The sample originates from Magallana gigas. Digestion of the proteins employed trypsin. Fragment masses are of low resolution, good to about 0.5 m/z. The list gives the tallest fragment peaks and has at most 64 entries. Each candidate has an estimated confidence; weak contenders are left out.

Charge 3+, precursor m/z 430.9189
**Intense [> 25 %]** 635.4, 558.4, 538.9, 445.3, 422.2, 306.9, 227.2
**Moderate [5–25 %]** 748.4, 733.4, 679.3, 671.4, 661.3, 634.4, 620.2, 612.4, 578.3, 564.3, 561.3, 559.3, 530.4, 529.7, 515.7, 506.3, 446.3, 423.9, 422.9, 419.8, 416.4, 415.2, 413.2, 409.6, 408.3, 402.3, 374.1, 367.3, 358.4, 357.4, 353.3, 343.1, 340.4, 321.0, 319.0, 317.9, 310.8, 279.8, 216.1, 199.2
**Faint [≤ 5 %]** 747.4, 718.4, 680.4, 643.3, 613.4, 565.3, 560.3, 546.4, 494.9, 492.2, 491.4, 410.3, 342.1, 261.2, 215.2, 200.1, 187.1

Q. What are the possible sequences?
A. TIYTVTPLVQR (0.90)

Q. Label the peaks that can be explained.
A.
- 306.9: y5²⁺
- 445.3: b8²⁺
- 538.9: y9²⁺
- 612.4: y5
- 679.3: b6
- 340.4: b6²⁺
- 661.3: b6-H2O
- 402.3: y3
- 578.3: b5
- 187.1: a2
- 215.2: b2
- 680.4: b6 M+1
- 613.4: y5 M+1

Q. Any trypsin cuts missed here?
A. Zero.